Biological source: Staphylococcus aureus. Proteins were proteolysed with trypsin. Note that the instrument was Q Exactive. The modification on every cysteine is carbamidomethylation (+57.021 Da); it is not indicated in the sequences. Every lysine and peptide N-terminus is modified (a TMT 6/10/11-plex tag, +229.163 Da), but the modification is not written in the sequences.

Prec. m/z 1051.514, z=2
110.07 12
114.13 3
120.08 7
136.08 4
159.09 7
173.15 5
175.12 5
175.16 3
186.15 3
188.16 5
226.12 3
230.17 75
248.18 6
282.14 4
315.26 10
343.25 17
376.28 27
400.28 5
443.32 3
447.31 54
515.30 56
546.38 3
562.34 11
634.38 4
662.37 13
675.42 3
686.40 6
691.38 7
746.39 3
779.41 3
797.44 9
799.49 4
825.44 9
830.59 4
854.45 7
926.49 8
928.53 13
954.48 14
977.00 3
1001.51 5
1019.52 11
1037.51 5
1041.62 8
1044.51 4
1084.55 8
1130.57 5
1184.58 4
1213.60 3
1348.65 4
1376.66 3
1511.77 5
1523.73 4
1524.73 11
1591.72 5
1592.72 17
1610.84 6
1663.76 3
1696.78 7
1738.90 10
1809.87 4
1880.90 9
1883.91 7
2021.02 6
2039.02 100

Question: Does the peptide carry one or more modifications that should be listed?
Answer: Yes. To report: oxidation on M7.

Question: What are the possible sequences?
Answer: LGDFYEM(ox)FYEDAK [0.99]

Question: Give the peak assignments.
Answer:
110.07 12 ?
114.13 3 ?
120.08 7 immonium F
136.08 4 immonium Y
159.09 7 ?
173.15 5 ?
175.12 5 ?
175.16 3 ?
186.15 3 ?
188.16 5 ?
226.12 3 ?
230.17 75 tag ion
248.18 6 ?
282.14 4 ?
315.26 10 a1
343.25 17 b1
376.28 27 y1
400.28 5 b2
443.32 3 ?
447.31 54 y2
515.30 56 b3
546.38 3 ?
562.34 11 y3
634.38 4 a4
662.37 13 b4
675.42 3 ?
686.40 6 ?
691.38 7 y4
746.39 3 ?
779.41 3 ?
797.44 9 a5
799.49 4 ?
825.44 9 b5
830.59 4 ?
854.45 7 y5
926.49 8 a6
928.53 13 ?
954.48 14 b6
977.00 3 ?
1001.51 5 y6
1019.52 11 precursor-CH4SO++
1037.51 5 b7-CH4SO
1041.62 8 ?
1044.51 4 ?
1084.55 8 y7-CH4SO
1130.57 5 ?
1184.58 4 b8-CH4SO
1213.60 3 y8-CH4SO
1348.65 4 ?
1376.66 3 y9-CH4SO
1511.77 5 ?
1523.73 4 y10-CH4SO
1524.73 11 ?
1591.72 5 b11-CH4SO
1592.72 17 ?
1610.84 6 ?
1663.76 3 ?
1696.78 7 ?
1738.90 10 ?
1809.87 4 ?
1880.90 9 ?
1883.91 7 ?
2021.02 6 ?
2039.02 100 ?

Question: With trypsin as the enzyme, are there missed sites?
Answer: Missed sites: 0.

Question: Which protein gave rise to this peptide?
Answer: DNA mismatch repair protein MutS (mutS, P0C1S1), residues 27 to 39 (not unique: other genes encoding it, 4).

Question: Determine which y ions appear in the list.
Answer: y1, y2, y3, y4, y5 and y6.

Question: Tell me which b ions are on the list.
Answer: b1, b2, b3, b4, b5 and b6.